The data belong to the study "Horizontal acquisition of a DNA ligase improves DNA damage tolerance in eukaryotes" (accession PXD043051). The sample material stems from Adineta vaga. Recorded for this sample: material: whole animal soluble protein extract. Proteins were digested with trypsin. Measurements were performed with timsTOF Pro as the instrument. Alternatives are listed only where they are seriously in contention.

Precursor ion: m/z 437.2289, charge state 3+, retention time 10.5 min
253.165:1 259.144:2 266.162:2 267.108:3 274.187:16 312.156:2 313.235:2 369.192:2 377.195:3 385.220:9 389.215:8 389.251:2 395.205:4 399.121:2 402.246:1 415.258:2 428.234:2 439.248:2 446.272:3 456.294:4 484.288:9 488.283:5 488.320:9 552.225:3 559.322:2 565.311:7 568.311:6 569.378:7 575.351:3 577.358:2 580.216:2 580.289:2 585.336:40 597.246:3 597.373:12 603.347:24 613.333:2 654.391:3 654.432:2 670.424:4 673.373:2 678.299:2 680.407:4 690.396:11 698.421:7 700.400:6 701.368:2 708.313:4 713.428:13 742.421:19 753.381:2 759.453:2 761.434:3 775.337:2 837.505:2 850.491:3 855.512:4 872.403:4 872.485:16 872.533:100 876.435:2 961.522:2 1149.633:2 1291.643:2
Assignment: C[Carbamidomethyl]GIEHKPVDVR, 0.99
Mods: carbamidomethylation on C1
Elemental formula: C55H92N18O17S
Calculated monoisotopic mass: 1308.6609 Da
Error: +3.1 ppm
Share of listed intensity explained: 25%
Backbone bonds with an ion: 7 of 10
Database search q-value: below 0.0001
Precursor neutral mass: 1308.665 Da
Annotation:
274.187  y2+
312.156  PVD internal
377.195  EHK-H2O internal
389.215  y3+
395.205  EHK internal
488.283  y4+
568.311  y5-NH3+
585.336  y5+
597.246  b5+
708.313  b6-NH3+
713.428  y6+
850.491  y7+
961.522  y8-H2O+
1149.633  y10+